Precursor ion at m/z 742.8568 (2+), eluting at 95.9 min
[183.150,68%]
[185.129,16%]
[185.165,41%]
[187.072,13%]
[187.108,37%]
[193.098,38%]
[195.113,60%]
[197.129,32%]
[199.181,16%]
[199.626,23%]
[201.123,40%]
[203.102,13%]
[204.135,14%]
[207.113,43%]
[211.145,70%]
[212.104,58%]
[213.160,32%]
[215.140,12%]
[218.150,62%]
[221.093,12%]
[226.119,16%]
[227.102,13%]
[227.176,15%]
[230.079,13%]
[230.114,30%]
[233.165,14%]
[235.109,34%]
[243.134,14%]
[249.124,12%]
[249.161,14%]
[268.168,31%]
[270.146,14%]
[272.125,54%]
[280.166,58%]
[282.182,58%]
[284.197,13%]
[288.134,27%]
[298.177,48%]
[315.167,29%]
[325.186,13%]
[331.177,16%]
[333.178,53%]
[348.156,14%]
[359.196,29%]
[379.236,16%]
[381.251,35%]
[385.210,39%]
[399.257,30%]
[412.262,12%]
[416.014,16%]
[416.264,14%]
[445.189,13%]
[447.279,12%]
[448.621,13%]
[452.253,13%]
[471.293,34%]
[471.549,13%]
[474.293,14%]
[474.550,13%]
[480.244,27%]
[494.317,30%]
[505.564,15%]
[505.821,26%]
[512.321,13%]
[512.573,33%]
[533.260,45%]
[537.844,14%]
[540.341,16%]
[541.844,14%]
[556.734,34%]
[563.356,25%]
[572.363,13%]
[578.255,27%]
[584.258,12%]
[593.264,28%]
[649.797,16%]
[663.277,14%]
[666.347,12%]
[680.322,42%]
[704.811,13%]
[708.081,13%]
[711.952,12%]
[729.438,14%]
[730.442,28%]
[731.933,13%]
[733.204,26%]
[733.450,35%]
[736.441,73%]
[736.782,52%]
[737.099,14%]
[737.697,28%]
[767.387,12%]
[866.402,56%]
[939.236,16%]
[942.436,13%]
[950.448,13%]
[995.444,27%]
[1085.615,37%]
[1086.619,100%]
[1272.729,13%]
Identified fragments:
204.135	y2 +GK
333.178	y3 +E
533.260	y5 +AE
680.322	y6 +F
866.402	y7 +W
995.444	y8 +E
230.114	b3 +AAS
187.108	y2-NH3
315.167	y3-H2O
445.189	y4-NH3
212.104	b3-H2O
Peptide candidates:
- AASFIEWFAEEGK [0.99]
Chemical formula: C70H97N15O21
Calculated monoisotopic mass: 1483.6983 Da
Explained intensity: 15%
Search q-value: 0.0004
Measured neutral mass: 1483.699 Da
Residues whose order the peaks leave open: A1-S3, F4-I5, A9-E10, G12-K13

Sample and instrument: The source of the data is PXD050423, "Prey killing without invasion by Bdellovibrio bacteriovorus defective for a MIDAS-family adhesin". Urea denaturation, TCEP reduction, chloroacetamide alkylation, LysC and trypsin digestion, C18 stage-tip desalting; nanoLC (C18, 120 min gradient) on Q Exactive, DDA, HCD. Experimental condition: organism: Escherichia coli prey with Bdellovibrio bacteriovorus predator; strain: B. bacteriovorus HD100 Δbd0875 on E. coli S17-1; material: empty bdelloplasts enriched by Percoll gradient; genotype: predator deletion of bd0875 (MIDAS adhesin). Enzymatic digestion was performed using trypsin. Which instrument and fragmentation? Q Exactive and HCD.